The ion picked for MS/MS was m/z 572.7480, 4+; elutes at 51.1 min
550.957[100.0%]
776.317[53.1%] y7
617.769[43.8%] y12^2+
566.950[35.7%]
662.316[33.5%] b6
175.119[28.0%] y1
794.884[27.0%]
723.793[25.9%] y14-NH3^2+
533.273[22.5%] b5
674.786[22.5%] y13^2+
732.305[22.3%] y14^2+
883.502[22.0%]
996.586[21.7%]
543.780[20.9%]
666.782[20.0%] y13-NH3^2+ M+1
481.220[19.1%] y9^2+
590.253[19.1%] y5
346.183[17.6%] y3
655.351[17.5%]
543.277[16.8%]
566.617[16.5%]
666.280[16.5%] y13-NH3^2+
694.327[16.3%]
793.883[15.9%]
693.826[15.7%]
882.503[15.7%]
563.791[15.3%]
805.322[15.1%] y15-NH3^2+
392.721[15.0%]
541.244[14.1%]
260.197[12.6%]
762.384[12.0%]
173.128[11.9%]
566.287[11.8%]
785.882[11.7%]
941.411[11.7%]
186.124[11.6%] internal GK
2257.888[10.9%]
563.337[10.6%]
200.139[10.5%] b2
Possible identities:
1) AKFDAEYDNSGEGKGEEDNGR: very high
Modified residues: none
Mass error: +0.2 ppm
Explained intensity: 44%
Backbone bonds with an ion: 11 of 20
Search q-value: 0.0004
From protein: LD38375p (Dmel\CG7728, Q9VVC9)
Taxon: Drosophila melanogaster
Neutral mass: 2286.963 Da
Order not shown by the fragments: A1-K2, F3-A5, S10-E12, G13-K14, G15-E16, E17-D18, N19-G20

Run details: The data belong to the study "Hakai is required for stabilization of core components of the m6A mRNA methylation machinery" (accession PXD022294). The material is from Drosophila melanogaster. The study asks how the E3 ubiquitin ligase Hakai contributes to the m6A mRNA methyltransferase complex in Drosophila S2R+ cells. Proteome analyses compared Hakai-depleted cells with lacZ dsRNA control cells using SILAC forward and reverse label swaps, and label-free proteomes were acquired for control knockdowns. Recorded for this sample: strain: S2R+; material: cells; genotype: control knockdown (lacZ dsRNA). Proteins were proteolysed with trypsin. Acquired on Q Exactive Plus with HCD.